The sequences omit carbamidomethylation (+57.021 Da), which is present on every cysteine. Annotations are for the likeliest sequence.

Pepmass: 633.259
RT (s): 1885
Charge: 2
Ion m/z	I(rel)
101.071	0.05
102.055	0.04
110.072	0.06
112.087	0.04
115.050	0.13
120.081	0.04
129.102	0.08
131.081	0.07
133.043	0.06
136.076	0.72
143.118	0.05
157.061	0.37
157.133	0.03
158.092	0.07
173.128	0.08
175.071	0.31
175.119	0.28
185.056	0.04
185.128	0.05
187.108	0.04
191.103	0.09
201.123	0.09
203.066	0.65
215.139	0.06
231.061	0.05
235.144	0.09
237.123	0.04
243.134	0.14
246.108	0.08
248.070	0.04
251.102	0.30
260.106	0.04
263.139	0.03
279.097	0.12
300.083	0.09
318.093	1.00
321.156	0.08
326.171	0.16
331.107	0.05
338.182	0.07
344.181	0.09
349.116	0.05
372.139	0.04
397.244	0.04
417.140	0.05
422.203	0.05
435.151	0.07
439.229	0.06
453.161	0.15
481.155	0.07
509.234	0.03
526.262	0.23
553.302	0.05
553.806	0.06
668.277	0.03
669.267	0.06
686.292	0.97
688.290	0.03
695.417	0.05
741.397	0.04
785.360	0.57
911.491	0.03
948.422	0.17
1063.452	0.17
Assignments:
318.093  b3+
686.292  y5+
136.076  imm(Y)
203.066  b2+
785.360  y6+
175.071  a2+
251.102  int(DY-CO)
175.119  y1+
526.262  y4+
948.422  y7+
1063.452  y8+
453.161  a4+
279.097  int(DY)
235.144  int(YV-CO)
300.083  b3-H2O+
321.156  y2-NH3+
481.155  b4+
158.092  y1-NH3+
338.182  y2+
439.229  y3+
669.267  y5-NH3+
133.043  imm(C(cam))
331.107  int(CST-H2O)
231.061  int(DD)
422.203  y3-NH3+
349.116  int(CST)
248.070  int(CS)
112.087  imm(R-NH3)
260.106  int(VC)
185.056  b2-H2O+
668.277  y5-H2O+
509.234  y4-NH3+
263.139  int(YV)
Assignment: SDDYVCSTYR
Reliability: confident
PTMs: only the fixed ones
Bonds covered: 8 of 9
Source protein: Pyruvate dehydrogenase E1 component subunit alpha (pdhA, Q31LU5)
Position in protein: 71-80

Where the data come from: The material is from Synechococcus elongatus PCC 7942 = FACHB-805. Conditions of this sample: strain: PCC 7942; material: isolated thylakoid membranes; genotype: wild type; medium: BG11; treatment: growth light (40 µmol photons m-2 s-1); time: 14 days. Proteins were digested with trypsin. Spectra were acquired on Q Exactive.